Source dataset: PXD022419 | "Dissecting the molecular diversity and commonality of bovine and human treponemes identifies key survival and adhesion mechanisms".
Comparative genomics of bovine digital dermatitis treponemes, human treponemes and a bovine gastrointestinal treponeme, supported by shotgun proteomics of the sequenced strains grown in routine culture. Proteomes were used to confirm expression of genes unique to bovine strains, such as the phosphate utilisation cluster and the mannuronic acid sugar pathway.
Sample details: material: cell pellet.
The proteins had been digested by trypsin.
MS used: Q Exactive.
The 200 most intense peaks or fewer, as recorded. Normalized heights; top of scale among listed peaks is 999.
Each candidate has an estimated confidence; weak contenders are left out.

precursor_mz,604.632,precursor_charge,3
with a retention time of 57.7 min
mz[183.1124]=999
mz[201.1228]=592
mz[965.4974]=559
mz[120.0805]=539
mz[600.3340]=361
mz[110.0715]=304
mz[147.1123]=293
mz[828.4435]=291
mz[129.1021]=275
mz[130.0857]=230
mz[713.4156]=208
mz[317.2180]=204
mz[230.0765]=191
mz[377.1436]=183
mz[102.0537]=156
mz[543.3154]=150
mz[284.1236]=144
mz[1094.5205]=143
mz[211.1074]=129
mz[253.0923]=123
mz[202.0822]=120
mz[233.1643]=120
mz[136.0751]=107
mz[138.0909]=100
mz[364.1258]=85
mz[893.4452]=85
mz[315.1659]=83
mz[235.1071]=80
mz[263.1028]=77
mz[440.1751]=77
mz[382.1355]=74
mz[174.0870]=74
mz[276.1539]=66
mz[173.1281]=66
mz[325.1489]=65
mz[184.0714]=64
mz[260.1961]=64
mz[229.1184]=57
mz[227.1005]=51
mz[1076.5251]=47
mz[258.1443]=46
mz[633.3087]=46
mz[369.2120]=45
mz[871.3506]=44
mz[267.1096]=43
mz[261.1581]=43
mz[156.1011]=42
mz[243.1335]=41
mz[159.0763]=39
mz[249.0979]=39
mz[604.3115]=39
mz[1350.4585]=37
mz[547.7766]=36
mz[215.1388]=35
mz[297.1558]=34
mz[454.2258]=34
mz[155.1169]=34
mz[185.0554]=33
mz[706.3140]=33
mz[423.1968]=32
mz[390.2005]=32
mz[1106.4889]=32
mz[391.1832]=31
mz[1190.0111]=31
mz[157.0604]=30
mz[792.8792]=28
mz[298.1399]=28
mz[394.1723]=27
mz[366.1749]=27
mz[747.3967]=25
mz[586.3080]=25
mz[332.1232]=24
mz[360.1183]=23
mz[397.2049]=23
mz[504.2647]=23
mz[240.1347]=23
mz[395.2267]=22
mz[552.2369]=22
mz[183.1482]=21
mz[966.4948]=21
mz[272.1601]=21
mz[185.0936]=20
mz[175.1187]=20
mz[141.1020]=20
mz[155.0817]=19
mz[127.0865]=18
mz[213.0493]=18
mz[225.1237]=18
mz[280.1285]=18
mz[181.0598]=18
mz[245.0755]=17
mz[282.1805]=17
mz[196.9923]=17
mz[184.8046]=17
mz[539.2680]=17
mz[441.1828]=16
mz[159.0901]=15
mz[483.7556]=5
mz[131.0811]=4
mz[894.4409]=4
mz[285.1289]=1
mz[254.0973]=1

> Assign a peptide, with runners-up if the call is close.
EVNDFLEHDLGPEGLK 0.99

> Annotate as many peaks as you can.
147.1123 = y1, 260.1961 = y2, 317.2180 = y3, 543.3154 = y5, 272.1601 = y5^2+, 600.3340 = y6, 713.4156 = y7, 828.4435 = y8, 965.4974 = y9, 547.7766 = y10^2+, 229.1184 = b2, 129.1021 = y1-H2O, 130.0857 = y1-NH3, 1076.5251 = y10-H2O, 539.2680 = y10-NH3^2+, 211.1074 = b2-H2O, 325.1489 = b3-H2O, 440.1751 = b4-H2O, 102.0537 = a1, 201.1228 = a2, 315.1659 = a3, 127.0865 = internal GP-CO, 155.0817 = internal GP, 202.0822 = internal ND-CO, 215.1388 = internal LE-CO, 225.1237 = internal LE-H2O, 227.1005 = internal PE, 230.0765 = internal ND, 233.1643 = internal FL-CO, 235.1071 = internal DF-CO, 243.1335 = internal LE, 249.0979 = internal EH-H2O, 253.0923 = internal HD, 261.1581 = internal FL, 263.1028 = internal DF, 267.1096 = internal EH, 284.1236 = internal GPE, 364.1258 = internal EHD-H2O, 366.1749 = internal HDL, 377.1436 = internal NDF, 382.1355 = internal EHD, 390.2005 = internal FLE, 397.2049 = internal LGPE, 423.1968 = internal HDLG, 110.0715 = H immonium, 120.0805 = F immonium, 254.0973 = internal HD M+1, 285.1289 = internal GPE M+1, 441.1828 = b4-H2O M+1, 966.4948 = y9 M+1

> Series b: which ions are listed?
b2.

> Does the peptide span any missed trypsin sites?
Zero missed sites.